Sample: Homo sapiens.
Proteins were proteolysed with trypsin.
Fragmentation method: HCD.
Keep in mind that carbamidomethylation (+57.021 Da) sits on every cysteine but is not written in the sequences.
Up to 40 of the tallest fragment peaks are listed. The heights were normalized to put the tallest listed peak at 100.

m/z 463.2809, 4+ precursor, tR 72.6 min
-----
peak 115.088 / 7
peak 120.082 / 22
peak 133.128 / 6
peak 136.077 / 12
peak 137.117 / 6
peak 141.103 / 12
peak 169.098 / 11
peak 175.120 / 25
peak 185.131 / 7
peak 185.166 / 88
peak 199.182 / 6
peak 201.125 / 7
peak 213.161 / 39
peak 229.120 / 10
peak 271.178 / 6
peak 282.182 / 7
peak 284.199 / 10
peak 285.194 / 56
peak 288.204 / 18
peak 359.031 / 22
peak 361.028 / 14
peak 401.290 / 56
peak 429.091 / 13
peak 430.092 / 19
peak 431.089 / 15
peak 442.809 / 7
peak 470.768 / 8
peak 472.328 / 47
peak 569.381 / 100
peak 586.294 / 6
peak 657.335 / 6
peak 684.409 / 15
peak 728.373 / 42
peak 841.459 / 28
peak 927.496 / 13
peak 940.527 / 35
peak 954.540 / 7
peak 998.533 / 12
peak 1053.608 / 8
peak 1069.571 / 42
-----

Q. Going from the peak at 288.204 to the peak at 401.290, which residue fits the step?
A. Gap 113.086: leucine or isoleucine (L/I), residue mass 113.084.

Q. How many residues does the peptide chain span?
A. Length: 17 residues.

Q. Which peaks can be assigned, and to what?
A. 175.12 = y1+ +R, 288.20 = y2+ +L, 401.29 = y3+ +L, 472.33 = y4+ +A, 569.38 = y5+ +P, 285.19 = y5++, 684.41 = y6+ +D, 213.16 = b2+ +VI, 284.20 = b3+ +A, 940.53 = b9+, 470.77 = b9++, 1053.61 = b10+ +I, 271.18 = y2-NH3+, 185.17 = a2+, 141.10 = internal PA-CO, 169.10 = internal PA, 185.13 = internal IA, 201.13 = internal DI-CO, 229.12 = internal DI, 282.18 = internal PAL

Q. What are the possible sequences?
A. VIAATNRVDILDPALLR (99%)